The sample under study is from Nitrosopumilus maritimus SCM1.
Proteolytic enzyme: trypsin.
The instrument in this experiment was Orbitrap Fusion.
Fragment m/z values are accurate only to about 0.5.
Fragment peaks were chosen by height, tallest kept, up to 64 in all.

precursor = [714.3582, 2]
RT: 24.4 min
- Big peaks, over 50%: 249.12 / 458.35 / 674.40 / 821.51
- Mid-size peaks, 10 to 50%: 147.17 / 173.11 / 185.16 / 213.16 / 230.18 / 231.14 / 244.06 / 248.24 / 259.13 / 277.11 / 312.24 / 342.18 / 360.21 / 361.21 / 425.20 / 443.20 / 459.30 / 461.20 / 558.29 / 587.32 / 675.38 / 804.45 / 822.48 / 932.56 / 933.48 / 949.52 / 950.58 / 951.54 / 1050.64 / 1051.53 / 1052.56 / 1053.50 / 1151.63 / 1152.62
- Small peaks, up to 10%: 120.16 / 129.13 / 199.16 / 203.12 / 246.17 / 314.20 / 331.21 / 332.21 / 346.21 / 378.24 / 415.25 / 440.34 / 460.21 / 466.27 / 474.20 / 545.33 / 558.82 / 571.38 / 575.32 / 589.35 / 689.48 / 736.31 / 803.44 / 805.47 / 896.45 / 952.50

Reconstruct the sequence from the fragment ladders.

The neutral mass of the precursor (m/z 714.3582, 2+) is 1426.702 Da.

With water plus a proton (19.018) as the starting point, the y ladder from the C-terminus reads:
y1 147.17: +128.15 = K/Q
y2 248.24: +101.07 = T
y4 458.35: +210.11 = a mass that would fit L/I + P
y5 587.32: +128.97 = E
y6 674.40: +87.08 = S
y7 821.51: +147.11 = F
y8 949.52: +128.01 = K/Q
y9 1050.64: +101.12 = T
y10 1151.63: +100.99 = T
Remaining mass between the last y ion and MH+: 276.08 = a mass that would fit E + F, or E + M(+15.99), or L/I + Y

b series, reading in from the N-terminus, initial value a proton (1.007):
b2 277.11: +276.10 = a mass that would fit E + F, or E + M(+15.99), or L/I + Y
b3 378.24: +101.13 = T

That gives [276.10 Da]TT(K/Q)FSE[210.11 Da]T(K/Q); these steps do not settle the rest.

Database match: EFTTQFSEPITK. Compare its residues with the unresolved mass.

276.10 Da is EF, whose residues add up to 276.111.
210.11 Da is PI, whose residues add up to 210.137.
Calculated mass 1426.698 Da; observed 1426.702 Da.

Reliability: 0.99
What each peak is:
y1 +K	147.17
y2 +T	248.24
y4 +PI	458.35
y5 +E	587.32
y6 +S	674.40
y7 +F	821.51
y8 +Q	949.52
y9 +T	1050.64
y10 +T	1151.63
b2 +EF	277.11
b3 +T	378.24
y1-18	129.13
y2-18	230.18
y2-17	231.14
y4-18	440.34
y7-18	803.44
y7-17	804.45
y8-17	932.56
b2-18	259.13
b3-18	360.21
b4-18	461.20
b5-18	589.35
b6-18	736.31
a2	249.12
imm F	120.16
y4 iso1	459.30
y6 iso1	675.38
y7-17 iso1	805.47
y7 iso1	822.48
y8-17 iso1	933.48
y8 iso1	950.58
y9 iso1	1051.53
y10 iso1	1152.62